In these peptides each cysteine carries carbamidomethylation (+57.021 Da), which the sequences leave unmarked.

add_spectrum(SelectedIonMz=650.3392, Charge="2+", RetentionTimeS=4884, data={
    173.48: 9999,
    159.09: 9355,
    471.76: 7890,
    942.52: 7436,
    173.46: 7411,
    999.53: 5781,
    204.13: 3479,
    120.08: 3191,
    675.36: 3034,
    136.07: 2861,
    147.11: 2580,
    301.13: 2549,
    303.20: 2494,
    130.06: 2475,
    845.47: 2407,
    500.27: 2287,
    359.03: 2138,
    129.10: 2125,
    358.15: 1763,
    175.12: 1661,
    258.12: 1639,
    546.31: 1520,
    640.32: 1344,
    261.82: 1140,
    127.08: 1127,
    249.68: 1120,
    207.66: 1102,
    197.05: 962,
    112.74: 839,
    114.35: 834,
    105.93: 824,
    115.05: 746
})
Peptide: (+43.01)-AWGPGLESGVVGK
Estimated probability: 0.75
Alternative assignments: anything else (0.25)
Precursor neutral mass: 1298.664 Da
Identified fragments: 147.11 (y1), 204.13 (y2), 303.20 (y3), 546.31 (y6), 675.36 (y7), 845.47 (y9), 942.52 (y10), 471.76 (y10++), 999.53 (y11), 500.27 (y11++), 115.05 (b1), 301.13 (b2), 358.15 (b3), 129.10 (y1-H2O), 159.09 (imm. W)

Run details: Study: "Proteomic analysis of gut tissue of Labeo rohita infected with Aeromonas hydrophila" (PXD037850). The sample is from Labeo rohita. Sample conditions: material: intestine tissue; treatment: vehicle (PBS injection); time: 48 hours post infection. Proteolysis: trypsin. Which instrument and fragmentation? Orbitrap Fusion and HCD.